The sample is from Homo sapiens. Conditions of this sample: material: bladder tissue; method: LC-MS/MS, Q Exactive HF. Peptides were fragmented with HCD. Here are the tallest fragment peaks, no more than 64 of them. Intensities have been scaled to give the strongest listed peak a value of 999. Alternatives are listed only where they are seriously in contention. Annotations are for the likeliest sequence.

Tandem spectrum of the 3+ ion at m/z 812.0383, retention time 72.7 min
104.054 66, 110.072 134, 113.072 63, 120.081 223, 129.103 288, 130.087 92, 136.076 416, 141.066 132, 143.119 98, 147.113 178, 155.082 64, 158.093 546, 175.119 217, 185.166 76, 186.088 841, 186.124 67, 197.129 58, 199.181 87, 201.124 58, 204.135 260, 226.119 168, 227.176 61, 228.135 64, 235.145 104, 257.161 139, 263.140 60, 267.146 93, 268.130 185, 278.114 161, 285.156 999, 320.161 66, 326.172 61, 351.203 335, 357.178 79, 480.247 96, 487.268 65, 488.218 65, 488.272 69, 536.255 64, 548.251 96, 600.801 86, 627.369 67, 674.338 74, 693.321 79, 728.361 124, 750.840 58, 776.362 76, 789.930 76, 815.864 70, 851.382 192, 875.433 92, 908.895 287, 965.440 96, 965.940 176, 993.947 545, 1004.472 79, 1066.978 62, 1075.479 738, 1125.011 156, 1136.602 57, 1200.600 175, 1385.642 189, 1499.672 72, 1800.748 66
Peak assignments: imm(M) 104.05 | imm(F) 120.08 | y1-H2O 129.10 | y1-NH3 130.09 | imm(Y) 136.08 | y1 147.11 | a2 158.09 | b2 186.09 | y2-H2O 186.12 | y2 204.14 | internal VY-CO 235.15 | a3 257.16 | internal VY 263.14 | b3-H2O 267.15 | b3-NH3 268.13 | b3 285.16 | internal VYG 320.16 | y3 351.20 | internal GIDA 357.18 | y4 480.25 | b5-NH3 488.22 | y12^2 693.32 | y6 728.36 | y14^2 815.86 | y15^2 851.38 | y16^2 908.90 | y17^2 965.44 | y17^2 iso1 965.94 | y18^2 993.95 | y19^2 1075.48 | y20^2 1125.01 | y12 1385.64 | y13 1499.67
Rank 1: NAVYGIDAMNPSSRDDFTEFGK 99%
Modifications: none; Molecular formula: C105H156N28O37S; Precursor mass error: +1.0 ppm; Intensity explained: 74%; Bond coverage: 14 of 21; Organism: Homo sapiens
Likely interfering peptide: YNFPVEVEVPM[Oxidation]ER [z=2] - y1 175.12 | b2 278.11 | y4 548.25 | y6 776.36 | y7 875.43 | y8 1004.47 | y10 1200.60